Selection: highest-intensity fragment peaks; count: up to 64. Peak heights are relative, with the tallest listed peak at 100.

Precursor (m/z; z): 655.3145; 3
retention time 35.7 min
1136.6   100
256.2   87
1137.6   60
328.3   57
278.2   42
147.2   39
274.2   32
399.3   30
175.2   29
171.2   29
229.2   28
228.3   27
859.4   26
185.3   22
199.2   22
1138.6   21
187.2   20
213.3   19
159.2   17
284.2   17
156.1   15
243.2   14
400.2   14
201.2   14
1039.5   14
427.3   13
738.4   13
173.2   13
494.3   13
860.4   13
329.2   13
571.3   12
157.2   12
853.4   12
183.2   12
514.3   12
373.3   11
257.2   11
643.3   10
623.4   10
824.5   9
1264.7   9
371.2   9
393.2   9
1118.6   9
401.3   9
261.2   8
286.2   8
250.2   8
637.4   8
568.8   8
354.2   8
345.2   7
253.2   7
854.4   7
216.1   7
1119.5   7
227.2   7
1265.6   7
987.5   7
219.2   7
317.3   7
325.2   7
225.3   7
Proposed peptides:
1) SSVVLDVKPWDDETDMK | very strong
Modified residues: none; Cleavages seen: 13 of 16; Organism: Apis mellifera
Labelled peaks:
  1136.6 y9
  256.2 b3-H2O
  1137.6 y9 isotope
  278.2 y2
  147.2 y1
  274.2 b3
  175.2 b2
  187.2 b4(2+)
  159.2 imm. W
  1039.5 y8
  427.3 y7(2+)
  738.4 y6
  494.3 y4
  853.4 y7
  373.3 b4
  623.4 y5
  1264.7 y10
  393.2 y3
  261.2 y2-NH3
  568.8 y9(2+)
  854.4 y7 isotope
  1265.6 y10 isotope

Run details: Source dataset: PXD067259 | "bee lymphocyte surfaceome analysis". Organism(s): Apis mellifera. Sample details: material: hemocytes; extract: cell-surface tryptic shaving peptides. Cleavage enzyme: trypsin. Note that the data were acquired on Orbitrap Exploris 240 with HCD fragmentation. Fragment tolerance: 0.5 m/z.